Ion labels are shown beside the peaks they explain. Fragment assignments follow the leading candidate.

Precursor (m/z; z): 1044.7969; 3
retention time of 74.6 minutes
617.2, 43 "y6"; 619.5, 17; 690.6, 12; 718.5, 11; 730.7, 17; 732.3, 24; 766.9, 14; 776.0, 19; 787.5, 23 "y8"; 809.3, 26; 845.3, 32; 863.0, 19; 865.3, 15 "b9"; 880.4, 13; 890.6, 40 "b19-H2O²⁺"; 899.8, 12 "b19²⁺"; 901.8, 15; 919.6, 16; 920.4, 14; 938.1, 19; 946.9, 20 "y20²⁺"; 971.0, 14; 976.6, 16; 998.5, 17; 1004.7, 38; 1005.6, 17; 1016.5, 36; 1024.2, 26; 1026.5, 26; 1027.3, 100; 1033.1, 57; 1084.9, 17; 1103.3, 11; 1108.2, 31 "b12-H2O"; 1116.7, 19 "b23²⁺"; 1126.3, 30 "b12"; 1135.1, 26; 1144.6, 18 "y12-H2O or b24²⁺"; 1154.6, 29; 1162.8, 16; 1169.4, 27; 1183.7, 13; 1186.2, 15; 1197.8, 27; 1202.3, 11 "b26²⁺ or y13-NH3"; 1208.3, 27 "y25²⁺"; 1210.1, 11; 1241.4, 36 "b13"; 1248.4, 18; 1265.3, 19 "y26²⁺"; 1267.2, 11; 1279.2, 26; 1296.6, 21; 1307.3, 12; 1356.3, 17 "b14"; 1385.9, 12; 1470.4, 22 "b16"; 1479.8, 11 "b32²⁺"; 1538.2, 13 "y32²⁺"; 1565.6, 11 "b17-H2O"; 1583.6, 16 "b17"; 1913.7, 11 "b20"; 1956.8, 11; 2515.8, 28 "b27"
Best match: GFN[Deamidated]GGGLNM[Oxidation]GGFDN[Deamidated]GGLNTDGFNGGGLNTGGLR
How sure: weak, 45%
Next best: GFNGGGLNM[Oxidation]GGFDN[Deamidated]GGLNTDGFN[Deamidated]GGGLNTGGLR (very weak, 15%); GFN[Deamidated]GGGLNM[Oxidation]GGFDNGGLNTDGFN[Deamidated]GGGLNTGGLR (very weak, 10%); GFNGGGLN[Deamidated]M[Oxidation]GGFDN[Deamidated]GGLNTDGFNGGGLNTGGLR (very weak, 5%)
The peaks do not settle the modification site.
Precursor neutral mass: 3131.369 Da

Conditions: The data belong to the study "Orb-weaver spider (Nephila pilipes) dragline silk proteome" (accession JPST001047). Origin (species): Nephila pilipes. Experimental condition: material: dragline silk. The proteins were cleaved with trypsin. Data acquired on LTQ Orbitrap. MS2 resolution: low (0.5 m/z tolerance).